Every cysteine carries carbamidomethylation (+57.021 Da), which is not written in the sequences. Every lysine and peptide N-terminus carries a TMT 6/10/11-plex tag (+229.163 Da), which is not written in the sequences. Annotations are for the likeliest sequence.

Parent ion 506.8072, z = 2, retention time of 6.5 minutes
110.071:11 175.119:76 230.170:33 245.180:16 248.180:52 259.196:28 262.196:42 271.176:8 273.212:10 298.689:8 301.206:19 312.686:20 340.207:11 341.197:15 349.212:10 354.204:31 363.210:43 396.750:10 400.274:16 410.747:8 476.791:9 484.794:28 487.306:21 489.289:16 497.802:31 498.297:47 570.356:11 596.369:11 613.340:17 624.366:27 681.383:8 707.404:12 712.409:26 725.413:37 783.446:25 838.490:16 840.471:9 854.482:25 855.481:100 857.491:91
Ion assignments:
175.119: y1
498.297: precursor-NH3^2
363.210: b5^2
725.413: b5
230.170: intact tag
354.204: b5-H2O^2
497.802: precursor-H2O^2
624.366: b4
712.409: y6
487.306: b3
312.686: b4^2
301.206: b1
613.340: y5
400.274: b2
838.490: b6
707.404: b5-H2O
596.369: a4
110.071: imm(H)
273.212: a1
271.176: y2-NH3
410.747: b6-H2O^2
Match: AVSHTIR
How sure: very high
PTMs: only the fixed ones
Molecular formula: C41[13C]4H78N13[15N]O12
Calculated mass: 1011.6028 Da
Precursor mass error: -2.9 ppm
Intensity explained: 50%
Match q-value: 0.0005
Organism: Chaetomium thermophilum
Precursor neutral mass: 1011.600 Da

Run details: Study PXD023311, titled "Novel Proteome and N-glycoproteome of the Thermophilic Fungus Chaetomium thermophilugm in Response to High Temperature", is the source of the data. Source organism: Thermochaetoides thermophila. Recorded for this sample: strain: CGMCC 3.17990; material: mycelium; medium: CCM medium; time: 3 days growth; temperature: 30, 50 and 55 °C mixed in one TMT set; fraction: 16. Digestion enzyme: trypsin. Data were collected with HCD fragmentation on Q Exactive Plus.